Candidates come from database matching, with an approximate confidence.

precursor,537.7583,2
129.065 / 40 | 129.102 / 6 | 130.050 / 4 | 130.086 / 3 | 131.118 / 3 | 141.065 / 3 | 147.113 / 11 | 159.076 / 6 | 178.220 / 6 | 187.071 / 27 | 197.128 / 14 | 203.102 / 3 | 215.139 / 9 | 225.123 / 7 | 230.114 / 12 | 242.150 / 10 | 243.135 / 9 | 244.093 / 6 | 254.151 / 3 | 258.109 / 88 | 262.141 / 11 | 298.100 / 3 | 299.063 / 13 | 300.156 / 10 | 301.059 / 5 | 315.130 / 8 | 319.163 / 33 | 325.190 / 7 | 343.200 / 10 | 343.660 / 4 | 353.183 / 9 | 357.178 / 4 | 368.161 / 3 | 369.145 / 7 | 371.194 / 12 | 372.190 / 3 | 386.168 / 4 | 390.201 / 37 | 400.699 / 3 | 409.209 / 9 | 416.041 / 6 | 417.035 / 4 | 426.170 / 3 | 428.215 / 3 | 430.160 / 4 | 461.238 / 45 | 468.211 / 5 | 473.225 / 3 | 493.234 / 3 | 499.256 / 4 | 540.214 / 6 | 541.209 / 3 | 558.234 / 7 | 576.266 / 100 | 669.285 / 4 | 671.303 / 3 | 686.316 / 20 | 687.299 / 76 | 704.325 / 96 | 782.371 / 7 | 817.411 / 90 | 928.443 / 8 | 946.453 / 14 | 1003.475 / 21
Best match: ADAAVADAAAAAS
Confidence in the match: confident
Molecular formula: C43H71N13O19
Theoretical neutral mass: 1073.4989 Da
Precursor mass error: +2.9 ppm
Cleavages seen: 8 of 12
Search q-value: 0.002
Observed mass: 1073.502 Da
Peak labels:
319.16  y_4
390.20  y_5
461.24  y_6
576.27  y_7
817.41  y_10
1003.48  y_12
187.07  b_2
258.11  b_3
428.22  b_5
499.26  b_6
372.19  y_5-18
159.08  a_2
230.11  a_3
242.15  internal AAV
357.18  internal DAAV

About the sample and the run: This one is from Pyropia haitanensis. Recorded for this sample: material: thalli; treatment: hydrated (control). Digestion of the proteins employed trypsin. Acquisition: HCD on Orbitrap Fusion Lumos.